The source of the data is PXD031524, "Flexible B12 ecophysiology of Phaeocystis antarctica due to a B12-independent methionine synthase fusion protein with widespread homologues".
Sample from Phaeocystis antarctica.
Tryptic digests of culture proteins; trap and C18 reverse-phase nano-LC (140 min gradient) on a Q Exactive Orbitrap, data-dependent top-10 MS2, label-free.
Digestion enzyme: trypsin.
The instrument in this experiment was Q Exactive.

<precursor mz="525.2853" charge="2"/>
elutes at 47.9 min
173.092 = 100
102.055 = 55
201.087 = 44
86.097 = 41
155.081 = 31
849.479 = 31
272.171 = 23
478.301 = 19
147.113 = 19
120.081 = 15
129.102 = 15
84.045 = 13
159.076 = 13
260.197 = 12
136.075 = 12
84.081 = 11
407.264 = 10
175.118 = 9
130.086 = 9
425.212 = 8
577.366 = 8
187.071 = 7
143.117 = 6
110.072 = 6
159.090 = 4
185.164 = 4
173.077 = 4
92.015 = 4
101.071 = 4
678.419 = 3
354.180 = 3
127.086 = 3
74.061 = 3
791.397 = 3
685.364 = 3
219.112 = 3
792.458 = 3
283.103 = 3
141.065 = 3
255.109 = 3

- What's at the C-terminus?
  That is lysine (K).

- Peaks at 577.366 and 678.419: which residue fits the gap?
  A gap of 101.053 fits threonine (T), residue mass 101.048.

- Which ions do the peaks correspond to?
  147.113 (y1 +K), 260.197 (y2 +L), 407.264 (y3 +F), 478.301 (y4 +A), 577.366 (y5 +V), 678.419 (y6 +T), 792.458 (y8 +GG), 849.479 (y9 +G), 201.087 (b2 +AE), 129.102 (y1-H2O), 130.086 (y1-NH3), 173.092 (a2), 141.065 (int(GT-H2O)), 159.076 (int(GT)), 187.071 (int(EG)), 219.112 (int(AF)), 74.061 (imm. T), 84.045 (imm. E-H2O), 84.081 (imm. K-NH3), 86.097 (imm. L/I), 102.055 (imm. E), 120.081 (imm. F)

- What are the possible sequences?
    AEGGGTVAFLK - 99%

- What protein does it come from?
  ADP/ATP translocase (PANT1444_LOCUS9932, A0A7S0HHP4), residues 48 to 58.

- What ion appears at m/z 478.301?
  mz=478.301; ion=y4; description=the last 4 residues (AFLK), charge 1+

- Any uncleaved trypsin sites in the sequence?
  There are none.

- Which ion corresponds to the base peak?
  m/z 173.092 is a2: the first 2 residues (AE), charge 1+, minus CO.